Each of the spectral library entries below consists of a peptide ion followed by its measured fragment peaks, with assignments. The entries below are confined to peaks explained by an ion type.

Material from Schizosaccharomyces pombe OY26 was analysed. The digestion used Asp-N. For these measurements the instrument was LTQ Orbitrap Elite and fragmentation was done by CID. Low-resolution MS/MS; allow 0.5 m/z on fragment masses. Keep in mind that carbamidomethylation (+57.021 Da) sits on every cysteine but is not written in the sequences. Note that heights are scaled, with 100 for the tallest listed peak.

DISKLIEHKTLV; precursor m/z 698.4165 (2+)
597.41 16 y5
640.17 100 b11++
799.59 26 b7
936.53 15 b8
Assignment confidence: 98%

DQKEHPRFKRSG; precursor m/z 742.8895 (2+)
493.10 26 y8++
501.15 5 b4
594.26 4 y5
610.22 3 a5
638.32 4 b5
676.25 23 y11-H2O++
685.50 100 y11++
830.39 16 y7-NH3
831.37 7 y7-NH3 isotope
847.49 5 y7
967.43 6 y8-NH3
968.53 3 y8-NH3 isotope
984.44 4 y8
1096.47 3 y9-NH3
Assignment confidence: 99%